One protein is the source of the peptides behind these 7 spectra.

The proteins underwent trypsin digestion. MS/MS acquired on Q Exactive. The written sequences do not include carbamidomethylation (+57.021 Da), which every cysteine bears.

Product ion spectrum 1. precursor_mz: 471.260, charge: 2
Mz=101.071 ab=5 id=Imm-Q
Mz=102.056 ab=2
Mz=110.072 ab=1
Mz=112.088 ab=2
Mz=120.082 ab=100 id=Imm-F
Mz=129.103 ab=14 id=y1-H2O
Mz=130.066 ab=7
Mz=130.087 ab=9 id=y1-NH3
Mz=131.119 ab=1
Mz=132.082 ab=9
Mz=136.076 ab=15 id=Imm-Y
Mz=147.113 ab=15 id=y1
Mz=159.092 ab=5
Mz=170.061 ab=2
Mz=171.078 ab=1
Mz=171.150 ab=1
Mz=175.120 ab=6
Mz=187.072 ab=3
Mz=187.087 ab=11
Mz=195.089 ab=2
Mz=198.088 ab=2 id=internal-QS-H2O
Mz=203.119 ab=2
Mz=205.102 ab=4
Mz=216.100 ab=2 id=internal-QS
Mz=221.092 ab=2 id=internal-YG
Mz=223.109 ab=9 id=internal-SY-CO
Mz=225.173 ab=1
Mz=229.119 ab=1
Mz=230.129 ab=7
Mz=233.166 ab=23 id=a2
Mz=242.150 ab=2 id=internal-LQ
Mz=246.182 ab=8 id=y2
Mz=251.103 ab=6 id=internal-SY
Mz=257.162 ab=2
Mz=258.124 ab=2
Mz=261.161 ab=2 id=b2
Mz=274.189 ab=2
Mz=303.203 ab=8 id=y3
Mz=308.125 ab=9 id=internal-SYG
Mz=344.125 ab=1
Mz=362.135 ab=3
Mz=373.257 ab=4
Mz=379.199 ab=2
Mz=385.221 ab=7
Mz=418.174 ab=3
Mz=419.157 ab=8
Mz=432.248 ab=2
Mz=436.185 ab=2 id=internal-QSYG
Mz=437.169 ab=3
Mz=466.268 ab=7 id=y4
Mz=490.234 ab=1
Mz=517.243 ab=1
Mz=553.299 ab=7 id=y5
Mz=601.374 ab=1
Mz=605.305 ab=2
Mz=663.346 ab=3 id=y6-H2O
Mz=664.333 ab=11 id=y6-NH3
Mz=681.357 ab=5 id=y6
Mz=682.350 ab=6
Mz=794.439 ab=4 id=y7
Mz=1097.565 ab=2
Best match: FLQSYGVK
P(correct): 0.99

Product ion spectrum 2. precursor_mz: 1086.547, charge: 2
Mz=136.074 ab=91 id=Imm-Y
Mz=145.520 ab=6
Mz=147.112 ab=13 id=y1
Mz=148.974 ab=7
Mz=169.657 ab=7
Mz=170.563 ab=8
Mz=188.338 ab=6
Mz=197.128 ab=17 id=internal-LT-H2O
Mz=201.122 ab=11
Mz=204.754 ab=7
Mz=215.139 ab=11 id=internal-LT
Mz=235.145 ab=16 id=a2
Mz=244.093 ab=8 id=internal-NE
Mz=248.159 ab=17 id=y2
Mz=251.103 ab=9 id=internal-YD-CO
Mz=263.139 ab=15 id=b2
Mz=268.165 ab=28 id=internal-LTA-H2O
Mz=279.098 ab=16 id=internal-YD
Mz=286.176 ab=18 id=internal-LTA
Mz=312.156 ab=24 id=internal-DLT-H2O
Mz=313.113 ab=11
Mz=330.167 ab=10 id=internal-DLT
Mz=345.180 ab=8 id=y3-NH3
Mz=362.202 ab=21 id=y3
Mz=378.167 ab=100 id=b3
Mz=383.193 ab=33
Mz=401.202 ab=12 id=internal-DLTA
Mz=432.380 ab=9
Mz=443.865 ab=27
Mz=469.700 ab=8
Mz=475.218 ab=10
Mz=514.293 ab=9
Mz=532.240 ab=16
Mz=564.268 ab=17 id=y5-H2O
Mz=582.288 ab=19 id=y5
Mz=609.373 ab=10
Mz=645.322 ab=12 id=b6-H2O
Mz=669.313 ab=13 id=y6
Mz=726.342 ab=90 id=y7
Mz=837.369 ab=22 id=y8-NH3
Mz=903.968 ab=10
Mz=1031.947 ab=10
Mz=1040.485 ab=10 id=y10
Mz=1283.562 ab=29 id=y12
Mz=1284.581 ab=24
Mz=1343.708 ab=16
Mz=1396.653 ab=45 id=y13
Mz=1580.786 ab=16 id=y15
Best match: VYDLTALLNESVQGSGYNTK
P(correct): 0.99

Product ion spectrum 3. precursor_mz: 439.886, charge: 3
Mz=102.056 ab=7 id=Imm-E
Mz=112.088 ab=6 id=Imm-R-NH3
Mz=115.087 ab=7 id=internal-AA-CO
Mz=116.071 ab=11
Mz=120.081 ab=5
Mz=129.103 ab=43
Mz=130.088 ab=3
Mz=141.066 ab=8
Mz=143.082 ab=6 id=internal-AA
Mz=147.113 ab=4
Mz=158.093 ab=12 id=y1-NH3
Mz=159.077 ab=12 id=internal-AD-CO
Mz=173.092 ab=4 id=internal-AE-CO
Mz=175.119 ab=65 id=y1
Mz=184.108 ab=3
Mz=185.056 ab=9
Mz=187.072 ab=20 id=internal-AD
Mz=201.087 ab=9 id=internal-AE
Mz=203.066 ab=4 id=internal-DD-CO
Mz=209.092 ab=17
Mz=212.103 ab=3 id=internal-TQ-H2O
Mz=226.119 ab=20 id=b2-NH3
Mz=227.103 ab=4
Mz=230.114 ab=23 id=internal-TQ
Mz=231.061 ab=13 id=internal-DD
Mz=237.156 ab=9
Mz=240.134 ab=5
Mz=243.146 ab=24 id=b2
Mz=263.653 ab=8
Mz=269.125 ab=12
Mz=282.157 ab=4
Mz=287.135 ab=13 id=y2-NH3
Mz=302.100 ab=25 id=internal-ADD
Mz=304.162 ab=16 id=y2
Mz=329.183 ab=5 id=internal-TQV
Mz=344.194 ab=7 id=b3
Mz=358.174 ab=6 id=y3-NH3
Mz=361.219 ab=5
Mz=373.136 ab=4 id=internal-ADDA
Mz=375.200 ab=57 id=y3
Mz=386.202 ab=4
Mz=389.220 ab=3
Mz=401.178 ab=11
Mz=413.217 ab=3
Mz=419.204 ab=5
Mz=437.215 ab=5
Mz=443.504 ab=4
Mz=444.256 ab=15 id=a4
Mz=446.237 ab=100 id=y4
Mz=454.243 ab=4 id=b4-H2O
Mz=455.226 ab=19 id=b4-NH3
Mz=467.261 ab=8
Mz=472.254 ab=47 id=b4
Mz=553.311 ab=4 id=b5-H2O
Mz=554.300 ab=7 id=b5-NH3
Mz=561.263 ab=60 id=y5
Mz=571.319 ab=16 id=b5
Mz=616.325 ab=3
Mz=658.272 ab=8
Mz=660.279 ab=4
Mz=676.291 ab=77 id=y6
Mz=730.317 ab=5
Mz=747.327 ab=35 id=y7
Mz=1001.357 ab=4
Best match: NKTQVADDAAER
P(correct): 0.99

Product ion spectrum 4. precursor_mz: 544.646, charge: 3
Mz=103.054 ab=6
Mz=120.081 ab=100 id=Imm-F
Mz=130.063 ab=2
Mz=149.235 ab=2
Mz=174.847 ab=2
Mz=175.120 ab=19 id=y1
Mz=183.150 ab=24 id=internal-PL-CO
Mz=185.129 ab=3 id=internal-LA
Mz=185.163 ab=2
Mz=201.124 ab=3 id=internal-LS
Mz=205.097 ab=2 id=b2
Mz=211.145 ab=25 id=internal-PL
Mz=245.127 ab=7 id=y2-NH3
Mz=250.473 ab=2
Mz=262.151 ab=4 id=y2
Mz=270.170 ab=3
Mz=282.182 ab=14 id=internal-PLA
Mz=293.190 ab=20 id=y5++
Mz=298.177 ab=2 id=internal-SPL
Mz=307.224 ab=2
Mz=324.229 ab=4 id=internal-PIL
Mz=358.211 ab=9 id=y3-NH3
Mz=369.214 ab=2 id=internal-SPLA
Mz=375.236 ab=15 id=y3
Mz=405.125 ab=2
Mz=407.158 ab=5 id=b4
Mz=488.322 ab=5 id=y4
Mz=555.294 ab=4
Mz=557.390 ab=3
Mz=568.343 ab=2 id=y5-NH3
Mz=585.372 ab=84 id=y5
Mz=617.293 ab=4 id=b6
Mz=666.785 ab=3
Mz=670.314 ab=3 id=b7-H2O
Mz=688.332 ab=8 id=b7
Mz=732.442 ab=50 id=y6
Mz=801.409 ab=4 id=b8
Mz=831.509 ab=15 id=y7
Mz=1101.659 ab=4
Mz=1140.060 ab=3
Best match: FGDSPLALVFPILSR
P(correct): 0.99

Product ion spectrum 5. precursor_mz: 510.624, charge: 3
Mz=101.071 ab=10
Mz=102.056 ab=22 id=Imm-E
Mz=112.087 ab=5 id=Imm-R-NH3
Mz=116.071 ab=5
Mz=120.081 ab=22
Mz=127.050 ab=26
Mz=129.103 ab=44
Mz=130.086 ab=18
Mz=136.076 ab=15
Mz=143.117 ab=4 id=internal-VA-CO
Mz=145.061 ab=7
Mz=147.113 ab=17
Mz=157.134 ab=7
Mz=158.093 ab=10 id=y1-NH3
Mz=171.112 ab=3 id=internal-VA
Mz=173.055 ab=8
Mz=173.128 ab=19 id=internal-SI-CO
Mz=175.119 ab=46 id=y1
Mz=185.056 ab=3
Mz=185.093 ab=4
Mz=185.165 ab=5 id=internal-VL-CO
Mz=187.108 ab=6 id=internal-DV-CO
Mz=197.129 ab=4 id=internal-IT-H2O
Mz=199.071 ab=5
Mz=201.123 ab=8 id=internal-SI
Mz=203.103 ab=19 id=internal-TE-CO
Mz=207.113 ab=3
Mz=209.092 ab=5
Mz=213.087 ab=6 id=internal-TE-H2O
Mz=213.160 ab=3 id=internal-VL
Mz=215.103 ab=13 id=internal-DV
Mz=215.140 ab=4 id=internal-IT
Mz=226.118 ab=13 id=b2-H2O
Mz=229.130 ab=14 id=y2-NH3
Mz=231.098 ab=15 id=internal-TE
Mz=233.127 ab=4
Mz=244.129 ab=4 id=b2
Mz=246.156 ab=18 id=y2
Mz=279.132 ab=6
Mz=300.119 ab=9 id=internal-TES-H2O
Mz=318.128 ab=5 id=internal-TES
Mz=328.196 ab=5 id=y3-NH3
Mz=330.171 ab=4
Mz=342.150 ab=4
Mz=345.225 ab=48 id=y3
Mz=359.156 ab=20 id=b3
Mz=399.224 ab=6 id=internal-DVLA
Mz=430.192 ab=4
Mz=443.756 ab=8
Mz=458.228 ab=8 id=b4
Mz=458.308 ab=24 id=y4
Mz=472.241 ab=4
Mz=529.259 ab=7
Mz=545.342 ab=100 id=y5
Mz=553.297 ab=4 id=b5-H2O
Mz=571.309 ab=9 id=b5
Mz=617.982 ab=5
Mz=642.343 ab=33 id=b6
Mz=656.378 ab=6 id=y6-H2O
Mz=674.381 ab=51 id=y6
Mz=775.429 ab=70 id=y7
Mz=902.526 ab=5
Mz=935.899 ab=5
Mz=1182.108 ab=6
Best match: DKDVLAITESIVAR
P(correct): 0.98

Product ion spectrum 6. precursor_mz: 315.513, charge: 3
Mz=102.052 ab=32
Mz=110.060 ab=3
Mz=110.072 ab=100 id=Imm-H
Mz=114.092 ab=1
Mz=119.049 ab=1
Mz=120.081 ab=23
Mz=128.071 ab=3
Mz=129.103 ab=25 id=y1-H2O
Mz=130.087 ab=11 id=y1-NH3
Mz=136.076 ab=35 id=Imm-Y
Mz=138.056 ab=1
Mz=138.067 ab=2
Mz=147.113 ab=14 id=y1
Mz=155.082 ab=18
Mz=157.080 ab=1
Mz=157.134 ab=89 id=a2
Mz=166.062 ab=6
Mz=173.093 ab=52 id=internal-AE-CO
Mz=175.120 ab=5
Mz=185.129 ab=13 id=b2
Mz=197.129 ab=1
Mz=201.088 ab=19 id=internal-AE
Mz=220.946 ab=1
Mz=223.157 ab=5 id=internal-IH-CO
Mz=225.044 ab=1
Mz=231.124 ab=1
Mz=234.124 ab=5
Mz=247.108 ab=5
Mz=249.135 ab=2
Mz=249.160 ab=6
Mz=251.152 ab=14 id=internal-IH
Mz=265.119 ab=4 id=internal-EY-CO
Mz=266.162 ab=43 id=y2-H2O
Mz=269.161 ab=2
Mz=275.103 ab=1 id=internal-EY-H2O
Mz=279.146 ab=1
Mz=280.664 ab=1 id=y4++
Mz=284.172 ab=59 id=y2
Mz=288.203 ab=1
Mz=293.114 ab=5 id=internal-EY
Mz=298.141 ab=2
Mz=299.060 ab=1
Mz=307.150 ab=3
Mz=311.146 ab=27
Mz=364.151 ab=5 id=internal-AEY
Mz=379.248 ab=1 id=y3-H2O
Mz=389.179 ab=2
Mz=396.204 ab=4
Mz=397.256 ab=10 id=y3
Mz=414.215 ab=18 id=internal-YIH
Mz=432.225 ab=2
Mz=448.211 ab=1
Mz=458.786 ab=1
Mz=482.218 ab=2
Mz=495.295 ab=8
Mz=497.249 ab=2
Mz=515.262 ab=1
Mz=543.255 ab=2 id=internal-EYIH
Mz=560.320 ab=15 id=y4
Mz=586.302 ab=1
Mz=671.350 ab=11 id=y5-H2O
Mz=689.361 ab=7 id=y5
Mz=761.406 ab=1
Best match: AIAEYIHK
P(correct): 0.99

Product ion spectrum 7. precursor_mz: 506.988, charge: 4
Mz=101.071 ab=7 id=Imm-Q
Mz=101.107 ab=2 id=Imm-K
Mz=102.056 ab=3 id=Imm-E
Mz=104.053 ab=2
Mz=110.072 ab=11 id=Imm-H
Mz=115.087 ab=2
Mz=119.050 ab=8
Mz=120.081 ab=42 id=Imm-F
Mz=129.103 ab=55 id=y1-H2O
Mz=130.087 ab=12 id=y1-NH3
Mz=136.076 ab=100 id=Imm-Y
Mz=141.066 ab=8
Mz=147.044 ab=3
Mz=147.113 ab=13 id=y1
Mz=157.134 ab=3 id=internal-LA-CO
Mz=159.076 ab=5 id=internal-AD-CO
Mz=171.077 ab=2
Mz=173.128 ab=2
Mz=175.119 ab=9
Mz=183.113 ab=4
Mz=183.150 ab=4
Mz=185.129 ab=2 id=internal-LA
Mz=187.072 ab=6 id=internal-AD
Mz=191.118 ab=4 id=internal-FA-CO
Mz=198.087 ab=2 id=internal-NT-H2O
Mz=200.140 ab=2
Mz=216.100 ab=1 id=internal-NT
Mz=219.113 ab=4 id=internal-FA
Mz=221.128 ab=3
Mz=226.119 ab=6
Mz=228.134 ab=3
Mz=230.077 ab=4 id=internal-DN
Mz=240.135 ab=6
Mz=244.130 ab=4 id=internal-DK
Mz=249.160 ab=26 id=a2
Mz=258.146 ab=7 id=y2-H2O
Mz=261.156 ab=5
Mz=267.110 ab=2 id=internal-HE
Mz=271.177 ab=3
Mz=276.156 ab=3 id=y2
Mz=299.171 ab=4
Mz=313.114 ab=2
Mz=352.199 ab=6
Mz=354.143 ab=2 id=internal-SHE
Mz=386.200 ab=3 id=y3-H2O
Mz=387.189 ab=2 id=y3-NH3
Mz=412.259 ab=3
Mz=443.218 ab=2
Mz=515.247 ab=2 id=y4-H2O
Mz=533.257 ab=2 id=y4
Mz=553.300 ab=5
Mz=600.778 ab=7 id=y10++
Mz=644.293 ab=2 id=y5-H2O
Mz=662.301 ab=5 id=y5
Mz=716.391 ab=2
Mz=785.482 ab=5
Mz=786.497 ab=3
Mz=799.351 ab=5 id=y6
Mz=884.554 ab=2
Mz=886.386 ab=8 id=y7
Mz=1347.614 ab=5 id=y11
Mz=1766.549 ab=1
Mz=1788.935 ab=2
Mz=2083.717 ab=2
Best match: YLADNTFADKSHEEQEK
P(correct): 0.99

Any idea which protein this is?
F420-0--gamma-glutamyl ligase (FUT82_04200, A0A0B7GWU1, Treponema phagedenis).

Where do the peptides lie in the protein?
DKDVLAITESIVAR (44-57), FGDSPLALVFPILSR (76-90), FLQSYGVK (208-215), VYDLTALLNESVQGSGYNTK (217-236), YLADNTFADKSHEEQEK (320-336), AIAEYIHK (337-344), NKTQVADDAAER (345-356).

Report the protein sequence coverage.
24% coverage, from 94 of 397 residues.